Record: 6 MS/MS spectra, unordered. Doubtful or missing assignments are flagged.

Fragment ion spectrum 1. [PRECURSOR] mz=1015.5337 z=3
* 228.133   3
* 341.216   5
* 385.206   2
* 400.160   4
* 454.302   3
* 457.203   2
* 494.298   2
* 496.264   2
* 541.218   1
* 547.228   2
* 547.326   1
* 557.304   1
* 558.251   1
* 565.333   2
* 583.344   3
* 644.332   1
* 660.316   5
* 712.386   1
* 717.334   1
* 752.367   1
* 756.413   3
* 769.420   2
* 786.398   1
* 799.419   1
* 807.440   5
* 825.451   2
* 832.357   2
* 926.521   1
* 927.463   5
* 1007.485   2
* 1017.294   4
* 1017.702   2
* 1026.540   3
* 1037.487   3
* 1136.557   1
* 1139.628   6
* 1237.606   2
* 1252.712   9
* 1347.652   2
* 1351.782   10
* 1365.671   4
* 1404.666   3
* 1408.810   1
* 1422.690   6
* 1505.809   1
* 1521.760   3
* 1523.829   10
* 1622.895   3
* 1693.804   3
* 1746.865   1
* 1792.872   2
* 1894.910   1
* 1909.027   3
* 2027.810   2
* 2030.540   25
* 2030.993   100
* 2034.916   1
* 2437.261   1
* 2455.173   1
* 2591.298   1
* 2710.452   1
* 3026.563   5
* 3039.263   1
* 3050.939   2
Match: NIILEEGKEILVGDVGQTVD[Dehydrated]DPYATFVK, probability 40%; else NIILEEGKEILVGDVGQTVDD[Dehydrated]PYATFVK, probability 40%; else something unlisted, probability 20%
These differ only in where the modification sits.
Source protein: Cofilin-1 (CFL1, P23528)
Ion assignments (best match): y4 = 494.298, y5 = 565.333, y7 = 825.451, y9 = 1037.487, y10 = 1136.557, y11 = 1237.606, y12 = 1365.671, y13 = 1422.690, y14 = 1521.760, y16 = 1693.804, y17 = 1792.872, y24 = 2591.298, b2 = 228.133, b3 = 341.216, b4 = 454.302, b5 = 583.344, b6 = 712.386, b9 = 1026.540, b10 = 1139.628, b11 = 1252.712, b12 = 1351.782, b13 = 1408.810, b14 = 1523.829, b15 = 1622.895, b18 = 1909.027, y5-H2O = 547.326, y7-H2O = 807.440, y12-H2O = 1347.652, y13-H2O = 1404.666, b14-H2O = 1505.809, int. LVGD = 385.206

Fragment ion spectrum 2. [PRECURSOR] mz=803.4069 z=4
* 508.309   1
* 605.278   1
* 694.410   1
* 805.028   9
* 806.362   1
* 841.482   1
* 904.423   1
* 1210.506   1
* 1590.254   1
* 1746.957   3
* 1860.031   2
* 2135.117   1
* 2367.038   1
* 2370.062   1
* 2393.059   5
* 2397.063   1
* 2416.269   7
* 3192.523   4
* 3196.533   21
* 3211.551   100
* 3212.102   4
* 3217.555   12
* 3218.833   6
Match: QQT[Dehydrated]QHAVEGDC[Carbamidomethyl]DIHVLKQDGQFSVLFTK, probability 25%; else something unlisted, probability 75%
Ion assignments: y4 = 508.309, y6 = 694.410, y7 = 841.482, y15 = 1746.957, y16 = 1860.031, y18 = 2135.117, b5 = 605.278, b8 = 904.423, b21 = 2370.062

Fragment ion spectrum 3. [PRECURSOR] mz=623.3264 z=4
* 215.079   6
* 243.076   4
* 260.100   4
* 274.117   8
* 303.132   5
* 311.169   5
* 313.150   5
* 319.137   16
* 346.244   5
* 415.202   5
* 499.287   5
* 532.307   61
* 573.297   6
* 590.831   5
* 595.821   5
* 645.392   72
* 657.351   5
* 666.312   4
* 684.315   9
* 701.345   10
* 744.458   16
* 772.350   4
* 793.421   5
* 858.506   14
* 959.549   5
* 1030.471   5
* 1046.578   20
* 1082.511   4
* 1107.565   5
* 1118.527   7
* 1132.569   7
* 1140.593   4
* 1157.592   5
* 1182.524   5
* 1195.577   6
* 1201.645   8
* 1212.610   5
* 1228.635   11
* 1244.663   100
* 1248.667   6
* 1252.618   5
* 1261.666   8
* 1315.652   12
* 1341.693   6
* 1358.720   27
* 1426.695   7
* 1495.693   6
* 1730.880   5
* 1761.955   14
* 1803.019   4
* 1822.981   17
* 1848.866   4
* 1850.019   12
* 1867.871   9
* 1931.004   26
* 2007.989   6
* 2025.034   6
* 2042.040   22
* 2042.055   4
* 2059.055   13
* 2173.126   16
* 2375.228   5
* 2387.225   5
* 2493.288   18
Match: NGFIQSLKDD[Methyl]PSQSTNVLGEAKK, probability 35%; else NGFIQSLKD[Methyl]DPSQSTNVLGEAKK, probability 35%; else NGFIQSLK[Methyl]DDPSQSTNVLGEAKK, probability 20%
These differ only in where the modification sits.
Source protein: Immunoglobulin G-binding protein A (spa, P38507)
Ion assignments (best match): y3 = 346.244, y5 = 532.307, y6 = 645.392, y7 = 744.458, y8 = 858.506, y9 = 959.549, y10 = 1046.578, y12 = 1261.666, y13 = 1358.720, y16 = 1730.880, y18 = 1931.004, y19 = 2059.055, b3 = 319.137, b10 = 1132.569, y13-NH3 = 1341.693, y19-NH3 = 2042.040, b4-NH3 = 415.202, b13-H2O = 1426.695, int. PSQ = 313.150

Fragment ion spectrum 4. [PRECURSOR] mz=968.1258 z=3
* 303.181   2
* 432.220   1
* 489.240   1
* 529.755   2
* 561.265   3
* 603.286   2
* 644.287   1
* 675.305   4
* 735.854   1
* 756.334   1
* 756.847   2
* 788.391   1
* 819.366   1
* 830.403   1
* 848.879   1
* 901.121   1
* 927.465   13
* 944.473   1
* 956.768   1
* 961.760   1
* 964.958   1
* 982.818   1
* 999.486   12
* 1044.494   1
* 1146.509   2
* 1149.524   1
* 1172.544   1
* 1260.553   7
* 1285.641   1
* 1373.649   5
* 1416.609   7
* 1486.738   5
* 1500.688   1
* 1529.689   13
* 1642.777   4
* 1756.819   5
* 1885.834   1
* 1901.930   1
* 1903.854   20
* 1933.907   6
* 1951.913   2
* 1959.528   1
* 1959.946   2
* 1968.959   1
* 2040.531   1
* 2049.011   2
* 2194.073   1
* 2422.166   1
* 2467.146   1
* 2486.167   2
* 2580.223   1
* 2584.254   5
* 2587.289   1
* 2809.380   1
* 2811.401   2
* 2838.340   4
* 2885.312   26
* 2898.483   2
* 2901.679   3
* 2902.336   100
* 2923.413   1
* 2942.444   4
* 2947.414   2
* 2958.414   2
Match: FNK[Carboxymethyl]DQQSAFYEILNM[Oxidation]PNLNEEQR, probability 65%; else something unlisted, probability 35%
Ion assignments: y2 = 303.181, y3 = 432.220, y4 = 561.265, y5 = 675.305, y6 = 788.391, y8 = 999.486, y10 = 1260.553, y11 = 1373.649, y12 = 1486.738, b6 = 819.366, b10²⁺ = 644.287, b11 = 1416.609, b12 = 1529.689, b13 = 1642.777, b14 = 1756.819, b15 = 1903.854, b15-H2O = 1885.834, p = 2902.336

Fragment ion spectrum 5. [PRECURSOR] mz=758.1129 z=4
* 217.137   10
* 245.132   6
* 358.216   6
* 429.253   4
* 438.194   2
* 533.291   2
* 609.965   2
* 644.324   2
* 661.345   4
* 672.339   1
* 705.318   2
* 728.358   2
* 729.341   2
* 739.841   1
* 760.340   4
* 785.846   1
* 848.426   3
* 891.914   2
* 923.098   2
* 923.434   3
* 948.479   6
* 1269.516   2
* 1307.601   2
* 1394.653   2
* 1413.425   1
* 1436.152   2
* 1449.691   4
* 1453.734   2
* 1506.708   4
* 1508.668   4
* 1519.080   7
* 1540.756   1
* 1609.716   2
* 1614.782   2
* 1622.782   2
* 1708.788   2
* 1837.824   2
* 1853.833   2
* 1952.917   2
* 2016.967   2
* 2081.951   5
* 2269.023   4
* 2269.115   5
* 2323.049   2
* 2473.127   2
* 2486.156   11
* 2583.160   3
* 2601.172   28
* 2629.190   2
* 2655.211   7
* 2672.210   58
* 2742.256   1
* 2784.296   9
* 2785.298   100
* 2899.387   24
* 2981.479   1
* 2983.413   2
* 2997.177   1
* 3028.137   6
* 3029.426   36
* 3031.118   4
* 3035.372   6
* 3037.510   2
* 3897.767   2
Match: MLLADQGQSWKEEVVTVETWQEGSLK and a calcium ion in place of two protons (+37.947 Da), position not fixed by the fragments, probability 40%; else something unlisted, probability 60%
Ion assignments: y5 = 533.291, y6 = 661.345, y8 = 948.479, y21 = 2486.156, y22 = 2601.172, y23 = 2672.210, y24 = 2785.298, y25²⁺ = 1449.691, b2 = 245.132, b3 = 358.216, b4 = 429.253, b6 = 672.339, b16 = 1853.833, b17 = 1952.917, b18 = 2081.951, y6-NH3 = 644.324, y22-H2O = 2583.160, y23-NH3 = 2655.211, a2 = 217.137, p = 3029.426

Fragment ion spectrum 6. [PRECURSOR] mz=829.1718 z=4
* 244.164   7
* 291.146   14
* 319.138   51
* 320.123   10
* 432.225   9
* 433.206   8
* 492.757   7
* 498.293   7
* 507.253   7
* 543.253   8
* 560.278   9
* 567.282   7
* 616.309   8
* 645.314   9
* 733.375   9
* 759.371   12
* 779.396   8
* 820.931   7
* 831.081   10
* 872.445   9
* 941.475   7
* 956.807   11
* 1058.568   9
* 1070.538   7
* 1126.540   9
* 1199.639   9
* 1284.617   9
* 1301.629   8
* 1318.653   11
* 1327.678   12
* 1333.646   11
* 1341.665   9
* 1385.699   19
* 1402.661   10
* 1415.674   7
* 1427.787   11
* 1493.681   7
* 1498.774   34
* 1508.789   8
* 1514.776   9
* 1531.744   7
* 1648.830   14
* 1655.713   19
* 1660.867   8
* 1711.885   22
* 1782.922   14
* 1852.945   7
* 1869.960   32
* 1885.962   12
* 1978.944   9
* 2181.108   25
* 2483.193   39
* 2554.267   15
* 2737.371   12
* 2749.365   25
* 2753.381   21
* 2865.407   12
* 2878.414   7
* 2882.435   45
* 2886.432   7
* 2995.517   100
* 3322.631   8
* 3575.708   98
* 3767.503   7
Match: no confident match

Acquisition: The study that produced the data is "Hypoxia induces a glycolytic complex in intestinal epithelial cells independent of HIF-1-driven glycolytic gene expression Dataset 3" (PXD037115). Sample organism: Homo sapiens. The study asks how hypoxia promotes glycolysis beyond HIF-1-driven transcription of glycolytic enzymes. Rate-limiting glycolytic enzymes were immunoprecipitated from Caco-2 intestinal epithelial cells kept in normoxia or hypoxia (1% O2), and their interactomes were analysed by mass spectrometry. Enzyme used for proteolysis: trypsin. Which instrument? Q Exactive. Where isotope peaks gave a fragment's charge, it was converted to its singly charged m/z.